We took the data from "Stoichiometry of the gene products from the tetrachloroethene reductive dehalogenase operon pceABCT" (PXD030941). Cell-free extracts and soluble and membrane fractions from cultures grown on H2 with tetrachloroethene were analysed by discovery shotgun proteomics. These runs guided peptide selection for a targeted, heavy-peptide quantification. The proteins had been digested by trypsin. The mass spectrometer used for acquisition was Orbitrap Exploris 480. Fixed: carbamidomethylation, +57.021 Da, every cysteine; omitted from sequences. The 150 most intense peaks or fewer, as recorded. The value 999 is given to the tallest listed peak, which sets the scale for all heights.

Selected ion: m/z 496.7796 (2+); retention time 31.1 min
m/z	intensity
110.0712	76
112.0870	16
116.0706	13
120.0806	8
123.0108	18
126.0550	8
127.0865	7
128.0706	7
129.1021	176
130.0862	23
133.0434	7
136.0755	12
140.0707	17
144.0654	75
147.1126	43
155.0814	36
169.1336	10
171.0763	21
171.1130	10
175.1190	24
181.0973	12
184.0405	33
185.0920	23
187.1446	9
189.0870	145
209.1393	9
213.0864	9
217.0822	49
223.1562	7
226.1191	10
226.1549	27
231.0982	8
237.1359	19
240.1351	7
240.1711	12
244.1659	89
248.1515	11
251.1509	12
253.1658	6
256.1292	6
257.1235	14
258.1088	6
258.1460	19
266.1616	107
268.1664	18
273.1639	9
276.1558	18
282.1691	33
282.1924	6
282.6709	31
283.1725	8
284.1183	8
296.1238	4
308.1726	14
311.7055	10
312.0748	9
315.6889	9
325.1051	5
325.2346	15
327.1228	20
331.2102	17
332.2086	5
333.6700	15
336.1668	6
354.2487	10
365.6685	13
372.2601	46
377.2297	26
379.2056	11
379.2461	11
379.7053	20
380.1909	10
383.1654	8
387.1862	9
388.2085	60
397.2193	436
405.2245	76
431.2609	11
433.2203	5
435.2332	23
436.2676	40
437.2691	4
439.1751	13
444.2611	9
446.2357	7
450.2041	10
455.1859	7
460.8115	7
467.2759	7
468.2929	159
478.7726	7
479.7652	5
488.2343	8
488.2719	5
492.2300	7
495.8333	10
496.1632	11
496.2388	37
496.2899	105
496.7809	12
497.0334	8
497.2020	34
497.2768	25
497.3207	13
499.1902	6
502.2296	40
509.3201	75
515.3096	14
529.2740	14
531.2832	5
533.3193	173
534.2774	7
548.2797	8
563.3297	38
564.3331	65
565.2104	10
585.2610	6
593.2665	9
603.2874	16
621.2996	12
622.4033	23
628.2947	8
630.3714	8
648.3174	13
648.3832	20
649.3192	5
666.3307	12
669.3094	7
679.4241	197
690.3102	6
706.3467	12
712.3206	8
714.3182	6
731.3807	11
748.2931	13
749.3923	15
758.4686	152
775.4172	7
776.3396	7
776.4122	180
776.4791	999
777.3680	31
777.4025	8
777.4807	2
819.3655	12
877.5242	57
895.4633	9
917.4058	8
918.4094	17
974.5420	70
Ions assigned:
ion	m/z
y1	147.1126
y2	244.1659
y3	372.2601
y4	509.3201
y5	622.4033
y5^2	311.7055
y6	679.4241
y7	776.4791
y8	877.5242
b2	217.0822
b6	621.2996
b7	749.3923
y1-H2O	129.1021
y1-NH3	130.0862
y2-H2O	226.1549
y3-H2O	354.2487
b3-H2O	296.1238
b6-H2O	603.2874
b7-H2O	731.3807
a2	189.0870
p^2	496.7809
internal-PG-CO	127.0865
internal-PG	155.0814
internal-GI	171.1130
internal-IH-CO	223.1562
internal-IH	251.1509
internal-TPG	256.1292
internal-HK	266.1616
internal-PGI	268.1664
internal-GIH	308.1726
internal-IHK	379.2461
internal-PGIH	405.2245
internal-GIHK	436.2676
internal-PGIHK	533.3193
internal-PGIHKP	630.3714
H immonium	110.0712
internal-GIHK 13C	437.2691
y7 13C	777.4807
Peptide: DTPGIHKPK (prob. 0.99)
Chemical formula: C44H73N13O13
Mass error: -0.4 ppm
Explained intensity: 50%
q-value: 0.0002